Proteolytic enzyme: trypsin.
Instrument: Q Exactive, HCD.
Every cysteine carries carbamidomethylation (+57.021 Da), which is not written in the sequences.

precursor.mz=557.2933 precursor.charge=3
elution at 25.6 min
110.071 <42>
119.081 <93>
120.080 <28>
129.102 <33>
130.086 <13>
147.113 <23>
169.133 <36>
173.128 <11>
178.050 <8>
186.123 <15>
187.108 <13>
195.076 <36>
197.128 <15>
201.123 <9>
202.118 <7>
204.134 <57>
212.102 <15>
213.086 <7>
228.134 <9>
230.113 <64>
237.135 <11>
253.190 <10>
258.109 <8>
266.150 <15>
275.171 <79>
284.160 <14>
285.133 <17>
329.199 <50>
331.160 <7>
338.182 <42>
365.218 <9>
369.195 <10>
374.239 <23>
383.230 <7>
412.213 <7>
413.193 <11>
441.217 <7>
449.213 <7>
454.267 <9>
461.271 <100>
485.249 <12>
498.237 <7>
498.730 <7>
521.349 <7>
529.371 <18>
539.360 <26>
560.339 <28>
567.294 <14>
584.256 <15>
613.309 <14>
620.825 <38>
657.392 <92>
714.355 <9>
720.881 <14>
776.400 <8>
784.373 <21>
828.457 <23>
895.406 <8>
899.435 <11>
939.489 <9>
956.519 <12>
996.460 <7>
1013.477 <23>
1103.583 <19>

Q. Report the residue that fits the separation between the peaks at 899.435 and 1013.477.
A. Between the peaks lies a gap of 114.042, matching asparagine (N), for which the residue mass is 114.043.

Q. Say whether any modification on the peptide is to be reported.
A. None.

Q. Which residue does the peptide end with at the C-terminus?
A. Lysine [K].

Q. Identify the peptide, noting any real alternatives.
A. TQTVHFQGNPVSVAGK (99%)

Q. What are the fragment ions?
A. 147.113 y1; 204.134 y2; 275.171 y3; 374.239 y4; 461.271 y5; 560.339 y6; 657.392 y7; 329.199 y7²⁺; 828.457 y9; 956.519 y10; 1103.583 y11; 620.825 y12²⁺; 720.881 y14²⁺; 230.113 b2; 331.160 b3; 714.355 b6; 899.435 b8; 1013.477 b9; 129.102 y1-H2O; 130.086 y1-NH3; 186.123 y2-H2O; 187.108 y2-NH3; 939.489 y10-NH3; 776.400 y15-NH3²⁺; 212.102 b2-H2O; 213.086 b2-NH3; 413.193 b7-NH3²⁺; 441.217 b8-H2O²⁺; 996.460 b9-NH3; 498.237 b9-H2O²⁺; 498.730 b9-NH3²⁺; 202.118 a2; 169.133 PV-CO internal; 173.128 TV-CO internal; 197.128 PV internal; 201.123 TV internal; 228.134 VAG internal; 237.135 VH internal; 266.150 PVS-H2O internal; 284.160 PVS internal; 285.133 HF internal; 338.182 TVH internal; 383.230 PVSV internal; 454.267 PVSVA internal; 485.249 TVHF internal; 110.071 immonium H; 120.080 immonium F

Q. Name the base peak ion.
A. The peak at m/z 461.271 comes from y5, that is, the last 5 residues (SVAGK), charge 1+.

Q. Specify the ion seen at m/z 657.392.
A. You are looking at y7 at m/z 657.392, which corresponds to the last 7 residues (PVSVAGK), charge 1+.

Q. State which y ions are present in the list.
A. y1, y2, y3, y4, y5, y6, y7, y9, y10, y11, y12 and y14.

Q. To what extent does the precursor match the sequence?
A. Since the calculated m/z is 557.2934, the error works out to -0.2 ppm.